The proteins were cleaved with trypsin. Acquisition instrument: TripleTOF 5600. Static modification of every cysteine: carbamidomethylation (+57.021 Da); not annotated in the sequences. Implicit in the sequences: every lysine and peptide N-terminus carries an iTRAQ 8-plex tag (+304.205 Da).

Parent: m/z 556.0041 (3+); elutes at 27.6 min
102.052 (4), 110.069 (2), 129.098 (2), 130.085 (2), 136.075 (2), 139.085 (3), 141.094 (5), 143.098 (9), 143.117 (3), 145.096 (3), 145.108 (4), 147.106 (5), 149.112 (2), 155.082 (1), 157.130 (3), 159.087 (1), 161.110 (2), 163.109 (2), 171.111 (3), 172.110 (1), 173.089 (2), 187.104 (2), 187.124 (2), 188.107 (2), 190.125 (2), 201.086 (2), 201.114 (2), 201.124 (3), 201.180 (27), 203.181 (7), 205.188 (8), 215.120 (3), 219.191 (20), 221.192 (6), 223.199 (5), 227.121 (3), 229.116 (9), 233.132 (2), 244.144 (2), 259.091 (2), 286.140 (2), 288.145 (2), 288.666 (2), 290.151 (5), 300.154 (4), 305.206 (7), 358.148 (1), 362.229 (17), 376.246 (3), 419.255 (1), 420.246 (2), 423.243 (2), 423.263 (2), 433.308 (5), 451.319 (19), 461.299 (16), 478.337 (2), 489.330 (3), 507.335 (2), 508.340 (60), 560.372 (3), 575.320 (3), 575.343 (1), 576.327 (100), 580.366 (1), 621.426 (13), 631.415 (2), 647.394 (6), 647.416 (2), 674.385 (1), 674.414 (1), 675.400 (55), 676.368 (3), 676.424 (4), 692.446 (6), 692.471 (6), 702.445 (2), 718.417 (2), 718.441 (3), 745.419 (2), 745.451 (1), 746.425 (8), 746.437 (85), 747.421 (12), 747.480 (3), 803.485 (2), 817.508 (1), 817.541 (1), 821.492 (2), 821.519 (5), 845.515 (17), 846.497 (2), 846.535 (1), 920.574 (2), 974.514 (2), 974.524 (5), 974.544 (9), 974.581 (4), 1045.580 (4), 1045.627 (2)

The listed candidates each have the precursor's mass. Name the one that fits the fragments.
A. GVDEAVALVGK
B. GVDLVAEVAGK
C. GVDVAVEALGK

GVDVAVEALGK, choice C. Series b and y, matched ions: 5 for A, 5 for B and 14 for C.

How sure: 99%
Ion assignments: y(1) 451.319, y(2) 508.340, y(3) 621.426, y(4) 692.471, y(5) 821.492, y(6) 920.574, b(1) 362.229, b(2) 461.299, b(3) 576.327, b(4) 675.400, b(5) 746.437, b(6) 845.515, b(7) 974.544, b(8) 1045.580, y(5)-H2O 803.485, y(7)-NH3 974.581, a(2) 433.308, a(5) 718.441, a(6) 817.508, int VA-CO 143.117, int VA 171.111, int EA 201.086, int DVA 286.140, int AVE 300.154